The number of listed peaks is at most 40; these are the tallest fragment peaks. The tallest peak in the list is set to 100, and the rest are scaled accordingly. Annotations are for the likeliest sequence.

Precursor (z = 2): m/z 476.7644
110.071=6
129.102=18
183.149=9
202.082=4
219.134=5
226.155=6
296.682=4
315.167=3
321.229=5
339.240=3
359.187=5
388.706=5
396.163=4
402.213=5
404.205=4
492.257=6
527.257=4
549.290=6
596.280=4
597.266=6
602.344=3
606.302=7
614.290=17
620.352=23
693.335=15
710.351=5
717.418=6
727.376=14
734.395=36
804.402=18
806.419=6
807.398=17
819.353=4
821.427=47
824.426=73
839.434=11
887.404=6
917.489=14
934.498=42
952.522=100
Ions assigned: y2 +SL 219.134; y5 +GHN 527.257; y6 +S 614.290; y7 +I 727.376; y8 +P 824.426; b2 +KP 226.155; b3 +I 339.240; b6 +SGH 620.352; b7 +N 734.395; b8 +S 821.427; y3-18 315.167; y6-18 596.280; y6-17 597.266; y7-17 710.351; y8-18 806.419; y8-17 807.398; y8-17(2+) 404.205; b3-18 321.229; b6-18 602.344; b7-17(2+) 359.187; b8-17 804.402; b8-18(2+) 402.213; precursor 952.522; internal NS 202.082; internal SGHN 396.163; internal PISGH 492.257; internal PISGHN 606.302; H immonium 110.071
Proposed peptide: KPISGHNSL (prob. 0.99)
Mods: none | Monoisotopic mass: 951.5138 Da | Precursor error: +0.5 ppm | Protein: T cell receptor beta variable 12-3 (TRBV12-3, P01733) | Organism: Homo sapiens | Measured neutral mass: 951.514 Da | Residues whose order the peaks leave open: G5-H6

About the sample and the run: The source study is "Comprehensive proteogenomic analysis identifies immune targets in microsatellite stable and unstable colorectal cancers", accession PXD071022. Taxon: Homo sapiens. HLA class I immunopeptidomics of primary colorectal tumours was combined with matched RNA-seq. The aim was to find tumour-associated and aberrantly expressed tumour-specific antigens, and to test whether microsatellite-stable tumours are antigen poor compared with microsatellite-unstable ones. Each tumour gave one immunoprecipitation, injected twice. Experimental condition: material: primary tumor tissue (colon); clinical group: colorectal adenocarcinoma; extract: HLA class I peptides (W6/32 immunoprecipitation). No protease step here; the peptides were measured undigested. Acquisition was done on Orbitrap Ascend.